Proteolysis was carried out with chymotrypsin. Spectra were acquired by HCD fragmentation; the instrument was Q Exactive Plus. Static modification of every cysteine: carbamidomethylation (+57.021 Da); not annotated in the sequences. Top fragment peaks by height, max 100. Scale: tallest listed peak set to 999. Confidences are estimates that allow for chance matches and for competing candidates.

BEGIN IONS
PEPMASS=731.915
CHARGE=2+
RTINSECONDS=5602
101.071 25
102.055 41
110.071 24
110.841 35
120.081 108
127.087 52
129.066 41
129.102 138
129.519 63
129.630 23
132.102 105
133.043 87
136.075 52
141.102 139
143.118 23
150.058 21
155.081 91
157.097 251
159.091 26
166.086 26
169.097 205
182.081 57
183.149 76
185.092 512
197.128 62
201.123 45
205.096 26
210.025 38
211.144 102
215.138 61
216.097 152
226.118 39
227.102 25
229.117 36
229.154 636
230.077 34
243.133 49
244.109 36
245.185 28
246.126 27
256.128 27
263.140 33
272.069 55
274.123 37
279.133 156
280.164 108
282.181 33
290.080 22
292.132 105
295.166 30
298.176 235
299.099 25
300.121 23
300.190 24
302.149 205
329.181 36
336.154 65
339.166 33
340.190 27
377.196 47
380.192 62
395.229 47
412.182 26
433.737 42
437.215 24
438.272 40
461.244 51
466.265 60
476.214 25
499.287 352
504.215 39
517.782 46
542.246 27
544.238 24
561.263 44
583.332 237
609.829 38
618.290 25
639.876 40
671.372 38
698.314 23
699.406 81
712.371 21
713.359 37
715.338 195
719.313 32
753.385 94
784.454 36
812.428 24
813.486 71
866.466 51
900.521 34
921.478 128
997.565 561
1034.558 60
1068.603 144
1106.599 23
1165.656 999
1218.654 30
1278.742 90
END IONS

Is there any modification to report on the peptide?
None to report.

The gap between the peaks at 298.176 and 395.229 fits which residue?
Between the peaks lies a gap of 97.053, matching proline (P), for which the residue mass is 97.053.

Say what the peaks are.
ion	m/z
y1+	132.102
internal PA-CO	141.102
a2+	157.097
internal PA	169.097
internal PL-CO	183.149
b2+	185.092
internal IS	201.123
internal PL	211.144
internal DI	229.117
y2+	245.185
internal APS	256.128
b3-H2O+	280.164
internal LPA	282.181
b3+	298.176
b4+	395.229
a5+	438.272
b5+	466.265
y9++	499.287
y11++	583.332
b12++	609.829
y12++	639.876
y6-NH3+	699.406
y7+	813.486
y8+	900.521
y9+	997.565
y10+	1068.603
y11+	1165.656
b12+	1218.654
y12+	1278.742

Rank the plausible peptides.
#1 SPLPAPSPRISDIL (confidence 99%)

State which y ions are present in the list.
y1, y2, y7, y8, y9, y10, y11 and y12.

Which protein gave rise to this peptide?
Calcium/calmodulin-dependent protein kinase type II subunit beta (CAMK2B, Q13554), residues 441 to 454.